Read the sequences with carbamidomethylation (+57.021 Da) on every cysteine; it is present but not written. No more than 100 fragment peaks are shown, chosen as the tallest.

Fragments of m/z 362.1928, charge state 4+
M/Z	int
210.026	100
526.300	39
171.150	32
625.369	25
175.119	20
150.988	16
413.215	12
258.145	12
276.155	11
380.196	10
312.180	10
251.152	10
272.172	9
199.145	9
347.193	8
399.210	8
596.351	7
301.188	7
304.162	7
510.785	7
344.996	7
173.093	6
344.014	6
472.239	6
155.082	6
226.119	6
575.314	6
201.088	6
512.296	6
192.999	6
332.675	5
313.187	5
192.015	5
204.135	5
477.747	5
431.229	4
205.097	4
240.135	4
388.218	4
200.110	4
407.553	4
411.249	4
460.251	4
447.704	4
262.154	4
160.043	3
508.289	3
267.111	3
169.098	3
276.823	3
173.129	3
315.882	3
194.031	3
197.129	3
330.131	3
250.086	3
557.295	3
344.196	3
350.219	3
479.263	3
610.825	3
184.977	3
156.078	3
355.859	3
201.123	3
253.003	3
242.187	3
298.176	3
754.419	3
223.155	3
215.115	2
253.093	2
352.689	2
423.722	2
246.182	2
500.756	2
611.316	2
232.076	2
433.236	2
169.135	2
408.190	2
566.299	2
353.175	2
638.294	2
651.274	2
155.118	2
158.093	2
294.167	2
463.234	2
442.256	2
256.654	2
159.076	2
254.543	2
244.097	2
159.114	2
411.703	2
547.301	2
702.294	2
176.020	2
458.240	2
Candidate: GPAAEHRPPSVAEK, highly likely
Modified residues: none; Molecular formula: C62H100N20O20; Calculated mass: 1444.7423 Da; Explained intensity: 12%; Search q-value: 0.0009
Identified fragments: 258.145 = y2-H2O | 276.155 = y2 | 347.193 = y3 | 510.785 = y9^2 | 155.082 = b2 | 226.119 = b3 | 575.314 = y10^2 | 431.229 = y12^3 | 407.553 = y11^3 | 610.825 = y11^2 | 500.756 = b10^2 | 408.190 = b5-H2O | 566.299 = y10-H2O^2 | 442.256 = y8^2

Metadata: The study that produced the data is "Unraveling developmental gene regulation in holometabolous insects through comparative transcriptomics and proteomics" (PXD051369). Sample organism: Bombyx mori. Recorded for this sample: material: whole animal; time: pupa, day 3 post-pupation; stage: pupa. Protease used: trypsin. Fragmentation: HCD; instrument: Orbitrap Exploris 480.